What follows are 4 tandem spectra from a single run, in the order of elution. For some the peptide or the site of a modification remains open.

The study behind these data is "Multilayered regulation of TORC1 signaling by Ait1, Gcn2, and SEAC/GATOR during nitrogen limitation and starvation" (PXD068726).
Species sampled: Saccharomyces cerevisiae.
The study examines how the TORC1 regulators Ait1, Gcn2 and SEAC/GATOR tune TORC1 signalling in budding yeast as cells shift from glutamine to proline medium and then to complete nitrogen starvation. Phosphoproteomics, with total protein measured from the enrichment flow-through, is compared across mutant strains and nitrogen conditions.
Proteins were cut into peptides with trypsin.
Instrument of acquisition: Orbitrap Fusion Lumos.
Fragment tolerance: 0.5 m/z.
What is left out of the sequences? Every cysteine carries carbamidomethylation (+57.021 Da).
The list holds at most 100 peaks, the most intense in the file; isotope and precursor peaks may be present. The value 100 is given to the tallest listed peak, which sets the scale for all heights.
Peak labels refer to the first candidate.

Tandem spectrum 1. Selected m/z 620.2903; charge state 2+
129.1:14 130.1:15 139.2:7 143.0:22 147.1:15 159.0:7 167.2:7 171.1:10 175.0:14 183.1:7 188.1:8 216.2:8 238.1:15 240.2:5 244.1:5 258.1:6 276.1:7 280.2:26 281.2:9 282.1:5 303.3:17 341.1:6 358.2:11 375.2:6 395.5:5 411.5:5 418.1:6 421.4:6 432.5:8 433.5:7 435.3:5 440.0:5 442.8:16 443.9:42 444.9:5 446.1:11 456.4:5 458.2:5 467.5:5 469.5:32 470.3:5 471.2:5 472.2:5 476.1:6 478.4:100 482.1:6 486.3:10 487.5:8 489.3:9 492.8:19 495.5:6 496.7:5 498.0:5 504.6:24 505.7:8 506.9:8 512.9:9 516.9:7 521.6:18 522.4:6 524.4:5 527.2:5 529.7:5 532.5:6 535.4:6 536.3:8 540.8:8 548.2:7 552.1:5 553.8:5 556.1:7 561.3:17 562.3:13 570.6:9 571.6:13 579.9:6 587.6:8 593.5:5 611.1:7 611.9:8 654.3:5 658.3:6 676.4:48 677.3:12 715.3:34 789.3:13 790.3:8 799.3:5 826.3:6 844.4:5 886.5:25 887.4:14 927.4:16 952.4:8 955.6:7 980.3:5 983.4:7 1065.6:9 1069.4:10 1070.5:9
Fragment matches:
175.0 → y1
303.3 → y2
561.3 → y4
676.4 → y5
789.3 → y6
886.5 → y7
443.9 → y7++
1065.6 → b9
658.3 → y5-H2O
955.6 → y8-H3PO4
478.4 → y8-H3PO4++
536.3 → a5
571.6 → parent-H3PO4++
677.3 → y5 13C
887.4 → y7 13C
Top hit: VSS[Phospho]PLDEEKR [0.90]; VS[Phospho]SPLDEEKR [0.10]
Localization is not certain.
Calculated mass: 1238.5544 Da
Intensity explained: 32%

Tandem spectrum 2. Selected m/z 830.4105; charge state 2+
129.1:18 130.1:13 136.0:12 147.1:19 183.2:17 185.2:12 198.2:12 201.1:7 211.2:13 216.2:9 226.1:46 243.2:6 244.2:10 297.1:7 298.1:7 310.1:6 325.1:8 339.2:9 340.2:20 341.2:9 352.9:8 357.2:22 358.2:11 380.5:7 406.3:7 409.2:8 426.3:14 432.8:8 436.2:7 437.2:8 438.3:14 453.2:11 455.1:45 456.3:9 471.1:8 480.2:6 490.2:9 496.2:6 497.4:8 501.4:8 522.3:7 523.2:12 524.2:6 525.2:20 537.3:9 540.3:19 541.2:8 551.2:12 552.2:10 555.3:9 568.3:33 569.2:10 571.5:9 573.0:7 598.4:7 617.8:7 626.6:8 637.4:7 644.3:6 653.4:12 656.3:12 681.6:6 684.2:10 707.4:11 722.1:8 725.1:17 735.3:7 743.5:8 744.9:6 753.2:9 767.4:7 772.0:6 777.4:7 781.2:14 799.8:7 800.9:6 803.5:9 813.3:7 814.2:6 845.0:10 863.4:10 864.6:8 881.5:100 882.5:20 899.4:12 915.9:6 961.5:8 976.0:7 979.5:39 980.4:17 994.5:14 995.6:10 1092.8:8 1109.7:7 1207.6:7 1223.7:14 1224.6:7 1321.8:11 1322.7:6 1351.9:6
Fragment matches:
147.1 → y1
357.2 → y3
979.5 → y8
490.2 → y8++
1207.6 → y10
1321.8 → y11
211.2 → b2
339.2 → b3
453.2 → b4
568.3 → b5
681.6 → b6
129.1 → y1-H2O
243.2 → y2-NH3
340.2 → y3-NH3
426.3 → y4-H3PO4
555.3 → y5-H3PO4
656.3 → y6-H3PO4
881.5 → y8-H3PO4
961.5 → y8-H2O
994.5 → y9-H3PO4
1109.7 → y10-H3PO4
1223.7 → y11-H3PO4
1351.9 → y12-H3PO4
436.2 → b4-NH3
551.2 → b5-NH3
183.2 → a2
540.3 → a5
653.4 → y5 or a6
725.1 → y13-H3PO4++ or y12++
569.2 → b5 13C
980.4 → y8 13C
995.6 → y9-H3PO4 13C
1224.6 → y11-H3PO4 13C
1322.7 → y11 13C
Top hit: IPQNDIPQTES[Phospho]PLK [0.98]
Calculated mass: 1658.7917 Da
Intensity explained: 45%

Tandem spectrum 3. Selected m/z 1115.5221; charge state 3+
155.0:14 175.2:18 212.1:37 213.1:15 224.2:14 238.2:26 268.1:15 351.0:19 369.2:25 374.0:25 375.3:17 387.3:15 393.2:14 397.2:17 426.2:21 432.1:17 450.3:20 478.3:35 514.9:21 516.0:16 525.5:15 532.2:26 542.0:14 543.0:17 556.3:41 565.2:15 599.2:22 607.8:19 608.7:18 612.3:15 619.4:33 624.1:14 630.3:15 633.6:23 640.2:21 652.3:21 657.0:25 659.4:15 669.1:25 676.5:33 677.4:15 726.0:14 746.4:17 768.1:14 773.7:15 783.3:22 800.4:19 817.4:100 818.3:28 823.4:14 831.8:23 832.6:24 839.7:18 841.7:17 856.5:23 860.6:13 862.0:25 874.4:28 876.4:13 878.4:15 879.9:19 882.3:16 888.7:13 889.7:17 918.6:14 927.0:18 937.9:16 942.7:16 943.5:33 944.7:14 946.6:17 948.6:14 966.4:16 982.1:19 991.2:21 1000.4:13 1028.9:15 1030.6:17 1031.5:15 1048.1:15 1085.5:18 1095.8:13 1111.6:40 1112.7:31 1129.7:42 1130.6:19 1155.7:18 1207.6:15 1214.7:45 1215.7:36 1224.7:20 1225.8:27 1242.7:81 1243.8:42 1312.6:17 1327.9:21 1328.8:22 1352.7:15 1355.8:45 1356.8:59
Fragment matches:
175.2 → y1
532.2 → y5
619.4 → y6
817.4 → y8
1312.6 → y13
657.0 → y13++
478.3 → b4
676.5 → b6
387.3 → b7++
874.4 → b8
514.9 → b10++
1129.7 → b11
1242.7 → b12
1355.8 → b13
832.6 → b16++
800.4 → y8-NH3
966.4 → y9-H2O
943.5 → y10-H3PO4
1030.6 → y11-H3PO4
659.4 → b6-NH3
856.5 → b8-H2O
1111.6 → b11-H2O
1224.7 → b12-H2O
450.3 → a4
1214.7 → a12 or y13-H3PO4
677.4 → b6 13C
818.3 → y8 13C
944.7 → y10-H3PO4 13C
1112.7 → b11-H2O 13C
1130.6 → b11 13C
1243.8 → b12 13C
Top hit: LNLHPTPTPGTIIPNPDSS[Phospho]PSSGS[Phospho]PTSSAAQR [0.70]; LNLHPTPTPGTIIPNPDS[Phospho]SPSSGS[Phospho]PTSSAAQR [0.15]; LNLHPTPTPGTIIPNPDSS[Phospho]PS[Phospho]SGSPTSSAAQR [0.05]
Localization is not certain.

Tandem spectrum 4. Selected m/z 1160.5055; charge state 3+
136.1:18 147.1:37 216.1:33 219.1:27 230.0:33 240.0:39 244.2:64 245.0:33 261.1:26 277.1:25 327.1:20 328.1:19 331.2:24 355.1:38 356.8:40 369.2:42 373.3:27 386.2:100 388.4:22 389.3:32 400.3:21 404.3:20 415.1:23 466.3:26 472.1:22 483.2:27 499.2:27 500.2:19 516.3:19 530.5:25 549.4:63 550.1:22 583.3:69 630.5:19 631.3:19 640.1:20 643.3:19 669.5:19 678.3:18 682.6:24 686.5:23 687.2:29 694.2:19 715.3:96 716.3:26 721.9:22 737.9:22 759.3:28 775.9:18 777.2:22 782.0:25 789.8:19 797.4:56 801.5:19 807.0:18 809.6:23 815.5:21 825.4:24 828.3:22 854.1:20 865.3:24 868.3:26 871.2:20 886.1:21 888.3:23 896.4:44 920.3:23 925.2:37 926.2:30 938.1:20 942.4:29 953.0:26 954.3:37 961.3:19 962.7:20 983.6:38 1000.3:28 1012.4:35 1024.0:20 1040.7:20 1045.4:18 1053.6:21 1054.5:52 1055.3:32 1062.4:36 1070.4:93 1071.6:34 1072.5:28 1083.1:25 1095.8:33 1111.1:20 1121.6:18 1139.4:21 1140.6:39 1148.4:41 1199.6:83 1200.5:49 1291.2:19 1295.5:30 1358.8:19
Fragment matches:
386.2 → y4
549.4 → y5
678.3 → y6
825.4 → y7
896.4 → y8
983.6 → y9
1070.4 → y10
1199.6 → y11
954.3 → y17++
715.3 → b5
1054.5 → b8
136.1 → Imm-Y
716.3 → b5 13C
1071.6 → y10 13C
1200.5 → y11 13C
Top hit: RNSNY[Phospho]PIEQDQFETSDYLESSAFEYPGGR [0.75]; RNS[Phospho]NYPIEQDQFETSDYLESSAFEYPGGR [0.25]
Localization is not certain.